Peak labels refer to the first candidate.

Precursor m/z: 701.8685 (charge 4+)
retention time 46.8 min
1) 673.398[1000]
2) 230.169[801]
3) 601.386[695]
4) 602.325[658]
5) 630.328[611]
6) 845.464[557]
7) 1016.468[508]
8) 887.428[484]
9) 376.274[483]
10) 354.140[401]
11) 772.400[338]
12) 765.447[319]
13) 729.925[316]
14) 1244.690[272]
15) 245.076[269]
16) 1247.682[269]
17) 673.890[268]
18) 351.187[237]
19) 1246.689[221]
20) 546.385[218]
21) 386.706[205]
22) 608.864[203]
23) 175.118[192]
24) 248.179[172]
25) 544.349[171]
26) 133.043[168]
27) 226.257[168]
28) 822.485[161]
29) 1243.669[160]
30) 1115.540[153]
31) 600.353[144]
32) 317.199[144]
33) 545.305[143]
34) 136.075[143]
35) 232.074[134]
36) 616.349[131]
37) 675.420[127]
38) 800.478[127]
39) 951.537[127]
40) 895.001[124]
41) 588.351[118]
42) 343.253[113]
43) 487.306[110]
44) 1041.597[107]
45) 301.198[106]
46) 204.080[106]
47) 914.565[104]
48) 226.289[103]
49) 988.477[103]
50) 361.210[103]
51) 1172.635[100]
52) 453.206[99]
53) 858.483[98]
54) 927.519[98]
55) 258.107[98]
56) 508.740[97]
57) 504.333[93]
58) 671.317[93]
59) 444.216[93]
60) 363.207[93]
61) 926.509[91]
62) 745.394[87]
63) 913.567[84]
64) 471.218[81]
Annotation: 133.043 -> immonium C(cam); 204.080 -> int C(+57.02)A-CO; 230.169 -> tag ion; 232.074 -> int C(+57.02)A; 245.076 -> int DE; 258.107 -> int AAD; 301.198 -> y3++; 317.199 -> b1; 376.274 -> y1; 487.306 -> y2-NH3; 504.333 -> y2; 544.349 -> y5++; 600.353 -> y6-NH3++; 601.386 -> y3; 608.864 -> y6++; 616.349 -> int EEK(+229.16); 630.328 -> b4; 729.925 -> y8++; 745.394 -> int EEK(+229.16)E; 765.447 -> y9++; 772.400 -> b6; 845.464 -> y10++; 887.428 -> b7; 895.001 -> y11++; 988.477 -> a8; 1016.468 -> b8; 1115.540 -> b9
Candidate: (+229.16)-SPSEAADEVC(+57.02)ALEEK(+229.16)EPQK(+229.16) (confidence 0.99)
Modified residues: a TMT 6/10/11-plex tag on the N-terminus, carbamidomethylation on C10, a TMT 6/10/11-plex tag on K15 and a TMT 6/10/11-plex tag on K19
Calculated monoisotopic mass: 2803.4518 Da
Error: -2.5 ppm
Share of listed intensity explained: 52%
Cleavages seen: 13 of 18
Residues whose order the peaks leave open: P2-E4, L12-E13, K15-E16

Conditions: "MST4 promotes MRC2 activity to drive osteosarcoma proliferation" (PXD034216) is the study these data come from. The sample originates from Homo sapiens. Recorded for this sample: strain: SaOS-2; material: osteosarcoma cells; tmt mix: MST4 overexpression and empty vector control, three replicates each. The protein sample was treated with trypsin for digestion. Instrument and fragmentation method: Orbitrap Fusion, HCD.